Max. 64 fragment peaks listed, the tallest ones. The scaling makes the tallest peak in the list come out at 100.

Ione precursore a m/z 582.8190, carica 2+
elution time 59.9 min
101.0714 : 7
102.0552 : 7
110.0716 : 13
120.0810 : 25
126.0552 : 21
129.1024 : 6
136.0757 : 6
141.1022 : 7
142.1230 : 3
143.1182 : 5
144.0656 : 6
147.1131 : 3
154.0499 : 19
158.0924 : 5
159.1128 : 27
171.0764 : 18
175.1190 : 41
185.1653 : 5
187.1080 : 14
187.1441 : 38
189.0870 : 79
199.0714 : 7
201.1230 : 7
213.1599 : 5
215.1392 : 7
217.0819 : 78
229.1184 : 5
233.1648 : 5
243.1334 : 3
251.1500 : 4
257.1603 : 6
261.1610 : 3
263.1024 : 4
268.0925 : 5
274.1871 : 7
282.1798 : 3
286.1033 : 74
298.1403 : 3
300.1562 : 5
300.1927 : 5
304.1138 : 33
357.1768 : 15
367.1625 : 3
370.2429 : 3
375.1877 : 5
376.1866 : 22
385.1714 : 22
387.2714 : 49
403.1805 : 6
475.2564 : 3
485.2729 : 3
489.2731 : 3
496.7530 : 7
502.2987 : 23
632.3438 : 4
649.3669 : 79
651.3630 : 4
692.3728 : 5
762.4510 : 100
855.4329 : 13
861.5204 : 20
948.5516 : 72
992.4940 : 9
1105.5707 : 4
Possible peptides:
- SESVIFDLVR (prob. 99%)
Formula: C52H85N13O17
Calculated monoisotopic mass: 1163.6186 Da
Matched intensity: 78%
Bond coverage: 8 of 9
Source protein: Isochorismatase domain-containing protein 1 (Dmel\CG3663, Q9W127)
Protein positions: 162-171
Precursor neutral mass: 1163.623 Da
Peptide ends: one end was not made by the enzyme
Assigned peaks: y1 175.1190, y2 274.1871, y3 387.2714, y4 502.2987, y5 649.3669, y6 762.4510, y7 861.5204, y8 948.5516, b2 217.0819, b3 304.1138, b4 403.1805, y1-NH3 158.0924, y2-NH3 257.1603, y3-NH3 370.2429, y4-NH3 485.2729, y5-NH3 632.3438, b2-H2O 199.0714, b3-H2O 286.1033, b4-H2O 385.1714, a2 189.0870, a4 375.1877, int(SV-CO) 159.1128, int(VI-CO) 185.1653, int(SV) 187.1080, int(DL-CO) 201.1230, int(VI) 213.1599, int(DL) 229.1184, int(IF-CO) 233.1648, int(IF) 261.1610, int(FD) 263.1024, int(SVI-H2O) 282.1798, int(SVI) 300.1927, int(IFD) 376.1866, int(VIFD) 475.2564, int(IFDL) 489.2731, immonium E 102.0552, immonium F 120.0810

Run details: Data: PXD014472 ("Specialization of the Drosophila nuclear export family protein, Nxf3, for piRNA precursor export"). Sample from Drosophila melanogaster. The sample: strain: w1118; material: ovary; genotype: wild type (control); time: 3-5 days old; treatment: Nxf3 immunoprecipitation; extract: anti-Nxf3 immunoprecipitate, on-bead trypsin digest. The digesting enzyme was trypsin. Instrument: Q Exactive HF; fragmentation: HCD.